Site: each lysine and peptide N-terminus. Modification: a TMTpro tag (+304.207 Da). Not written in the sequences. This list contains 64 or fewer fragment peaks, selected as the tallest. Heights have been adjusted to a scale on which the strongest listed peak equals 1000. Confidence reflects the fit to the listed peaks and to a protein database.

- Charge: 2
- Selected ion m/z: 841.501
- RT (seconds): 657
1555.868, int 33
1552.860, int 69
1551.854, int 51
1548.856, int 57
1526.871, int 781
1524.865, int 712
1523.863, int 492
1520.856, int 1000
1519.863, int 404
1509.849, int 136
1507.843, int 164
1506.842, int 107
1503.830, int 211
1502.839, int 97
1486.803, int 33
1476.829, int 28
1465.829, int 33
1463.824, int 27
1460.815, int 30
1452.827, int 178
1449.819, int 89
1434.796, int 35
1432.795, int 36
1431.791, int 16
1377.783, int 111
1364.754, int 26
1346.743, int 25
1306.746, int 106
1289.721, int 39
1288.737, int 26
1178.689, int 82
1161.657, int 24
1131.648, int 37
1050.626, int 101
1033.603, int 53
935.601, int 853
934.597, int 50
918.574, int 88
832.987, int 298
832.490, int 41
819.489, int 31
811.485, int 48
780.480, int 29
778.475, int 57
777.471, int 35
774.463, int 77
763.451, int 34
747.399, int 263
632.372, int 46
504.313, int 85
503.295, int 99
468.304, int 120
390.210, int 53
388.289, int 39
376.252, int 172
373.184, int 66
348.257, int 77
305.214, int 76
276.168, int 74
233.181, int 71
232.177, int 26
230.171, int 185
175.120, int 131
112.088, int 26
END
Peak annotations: 175.120: y1+ +R; 276.168: y2+ +T; 390.210: y3+ +N; 503.295: y4+ +L; 935.601: y5+ +K; 468.304: y5++; 1050.626: y6+ +D; 1178.689: y7+ +Q; 1306.746: y8+ +Q; 376.252: b1+ +A; 504.313: b2+ +Q; 632.372: b3+ +Q; 747.399: b4+ +D; 373.184: y3-NH3+; 918.574: y5-NH3+; 1033.603: y6-NH3+; 1161.657: y7-NH3+; 1288.737: y8-H2O+; 1289.721: y8-NH3+; 348.257: a1+; 832.490: p-H2O++; 832.987: p-NH3++; 112.088: Imm-R-NH3; 305.214: intact tag
Potential peptides:
1. AQQDKLNTR [99%]
Modified residues: only the fixed ones; Molecular formula: C59[13C]14H126N18[15N]4O22; Cleavages seen: 8 of 8; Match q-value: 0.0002; Protein: Spectrin beta chain, non-erythrocytic 1 (Sptbn1, Q62261); Position in protein: 928-936; Protein's organism: Mus musculus; Precursor neutral mass: 1680.987 Da; Stretches of unproven order: none

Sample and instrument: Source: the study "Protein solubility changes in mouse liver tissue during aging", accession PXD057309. The sample under study is from Mus musculus. Liver fractions run on short gels, in-gel trypsin digestion, TMT 18-plex labelling, pooled, basic pH reverse-phase offline fractionation, nano C18 acidic LC-MS/MS (90 min) in data-dependent HCD mode. Sample details: run type: fraction series; material: liver; fraction: 40. The protease here was trypsin. Fragmentation: HCD; instrument: Orbitrap Exploris 480.